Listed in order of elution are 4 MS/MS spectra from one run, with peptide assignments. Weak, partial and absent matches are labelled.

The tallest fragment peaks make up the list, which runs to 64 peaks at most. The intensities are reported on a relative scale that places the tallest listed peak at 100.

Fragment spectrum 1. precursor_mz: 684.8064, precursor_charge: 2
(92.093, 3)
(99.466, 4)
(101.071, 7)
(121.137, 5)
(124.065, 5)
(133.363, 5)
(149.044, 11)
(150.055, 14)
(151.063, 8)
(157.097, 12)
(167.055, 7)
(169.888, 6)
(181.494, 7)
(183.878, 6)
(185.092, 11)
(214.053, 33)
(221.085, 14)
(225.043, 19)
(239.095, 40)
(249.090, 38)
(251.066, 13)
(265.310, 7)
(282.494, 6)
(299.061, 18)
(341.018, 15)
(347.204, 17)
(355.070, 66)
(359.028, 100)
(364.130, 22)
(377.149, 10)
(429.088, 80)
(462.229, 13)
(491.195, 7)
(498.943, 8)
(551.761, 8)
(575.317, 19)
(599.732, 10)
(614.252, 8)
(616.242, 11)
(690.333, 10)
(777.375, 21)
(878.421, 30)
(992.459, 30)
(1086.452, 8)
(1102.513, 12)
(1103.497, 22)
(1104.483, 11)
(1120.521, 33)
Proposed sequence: TM(ox)QNTSDLDTAR, probability 99%
Backbone bonds with an ion: 8 of 11
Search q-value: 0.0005
Interpreted peaks: 101.071 imm(Q), 185.092 b2-CH4SO, 249.090 b2, 347.204 y3, 377.149 b3, 462.229 y4, 491.195 b4, 551.761 y10-H2O^2+, 575.317 y5, 690.333 y6, 777.375 y7, 878.421 y8, 992.459 y9, 1102.513 y10-H2O, 1103.497 y10-NH3, 1120.521 y10

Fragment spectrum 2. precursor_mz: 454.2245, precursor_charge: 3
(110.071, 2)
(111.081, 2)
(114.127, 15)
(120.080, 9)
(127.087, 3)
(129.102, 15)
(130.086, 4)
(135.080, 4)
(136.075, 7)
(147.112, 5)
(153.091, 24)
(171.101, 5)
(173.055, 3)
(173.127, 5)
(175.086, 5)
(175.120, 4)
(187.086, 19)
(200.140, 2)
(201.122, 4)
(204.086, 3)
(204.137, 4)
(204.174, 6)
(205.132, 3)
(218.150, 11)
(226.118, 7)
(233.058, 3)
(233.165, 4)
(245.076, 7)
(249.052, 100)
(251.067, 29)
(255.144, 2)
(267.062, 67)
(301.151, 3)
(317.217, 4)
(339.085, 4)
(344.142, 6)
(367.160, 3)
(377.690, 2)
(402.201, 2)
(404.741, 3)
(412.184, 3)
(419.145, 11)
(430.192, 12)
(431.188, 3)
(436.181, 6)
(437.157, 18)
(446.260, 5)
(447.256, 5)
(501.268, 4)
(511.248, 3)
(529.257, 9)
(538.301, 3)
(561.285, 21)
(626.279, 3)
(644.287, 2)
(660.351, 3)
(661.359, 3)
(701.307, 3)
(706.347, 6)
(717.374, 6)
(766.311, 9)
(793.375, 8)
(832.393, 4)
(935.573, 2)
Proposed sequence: KGDEVDGVDEVAK, probability 99%
Backbone bonds with an ion: 10 of 12
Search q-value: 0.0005
Interpreted peaks: 129.102 y1-H2O, 130.086 y1-NH3, 147.112 y1, 200.140 y2-H2O, 201.122 y2-NH3, 218.150 y2, 301.151 b3, 317.217 y3, 412.184 b4-H2O, 430.192 b4, 446.260 y4, 501.268 a5, 511.248 b5-H2O, 529.257 b5, 561.285 y5, 626.279 b6-H2O, 644.287 b6, 660.351 y6, 701.307 b7, 717.374 y7, 832.393 y8

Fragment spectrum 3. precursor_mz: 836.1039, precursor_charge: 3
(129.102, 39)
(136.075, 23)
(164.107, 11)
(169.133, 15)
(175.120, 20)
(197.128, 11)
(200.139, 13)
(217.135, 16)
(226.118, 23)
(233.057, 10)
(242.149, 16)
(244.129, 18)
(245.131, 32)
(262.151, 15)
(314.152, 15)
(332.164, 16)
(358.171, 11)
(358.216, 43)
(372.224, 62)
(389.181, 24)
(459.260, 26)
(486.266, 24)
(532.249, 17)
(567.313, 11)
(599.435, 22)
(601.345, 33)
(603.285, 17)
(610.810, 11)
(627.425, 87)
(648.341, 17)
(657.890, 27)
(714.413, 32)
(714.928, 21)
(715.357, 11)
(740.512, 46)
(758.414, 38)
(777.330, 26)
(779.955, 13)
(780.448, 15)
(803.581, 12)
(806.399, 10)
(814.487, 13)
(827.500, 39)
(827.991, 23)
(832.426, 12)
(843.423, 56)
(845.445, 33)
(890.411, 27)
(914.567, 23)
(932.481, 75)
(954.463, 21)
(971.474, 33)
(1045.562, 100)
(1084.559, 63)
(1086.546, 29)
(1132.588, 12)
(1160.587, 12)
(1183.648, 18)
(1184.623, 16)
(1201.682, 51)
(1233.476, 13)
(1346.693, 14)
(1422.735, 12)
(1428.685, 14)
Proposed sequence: DKNSVNFKNIYVLQELDNPGAK, probability 90%
Backbone bonds with an ion: 8 of 21
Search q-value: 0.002
Interpreted peaks: 129.102 y1-H2O, 136.075 imm(Y), 200.139 y2-H2O, 226.118 b2-H2O, 244.129 b2, 358.171 b3, 372.224 y4, 486.266 y5, 843.423 y8, 971.474 y9, 1084.559 y10, 1346.693 y12, 1422.735 b12

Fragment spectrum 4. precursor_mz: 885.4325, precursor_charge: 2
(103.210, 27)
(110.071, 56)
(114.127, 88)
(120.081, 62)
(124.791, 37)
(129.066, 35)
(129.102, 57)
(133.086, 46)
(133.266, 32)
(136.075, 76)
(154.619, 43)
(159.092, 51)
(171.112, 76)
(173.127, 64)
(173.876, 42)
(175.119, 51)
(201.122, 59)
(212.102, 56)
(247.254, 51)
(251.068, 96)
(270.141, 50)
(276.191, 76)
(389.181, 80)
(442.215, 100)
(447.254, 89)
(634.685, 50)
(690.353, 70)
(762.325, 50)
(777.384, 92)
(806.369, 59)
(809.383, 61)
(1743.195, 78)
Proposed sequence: not identified

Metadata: The sample material stems from Homo sapiens. The study looks for host proteins that bind HIV-1 Tat RNA and help maintain latency. In latently infected J-Lat 10.6 cells, a biotinylated Tat-specific RNA probe was used for pull-down and compared with a control RNA probe. Bound proteins were identified by LC-MS/MS. Conditions of this sample: strain: J-Lat 10.6 (latently HIV-1-infected Jurkat); material: cell lysate; extract: RNA pull-down eluate. Enzymatic digestion was performed using trypsin. Setup: Orbitrap Fusion Lumos, HCD.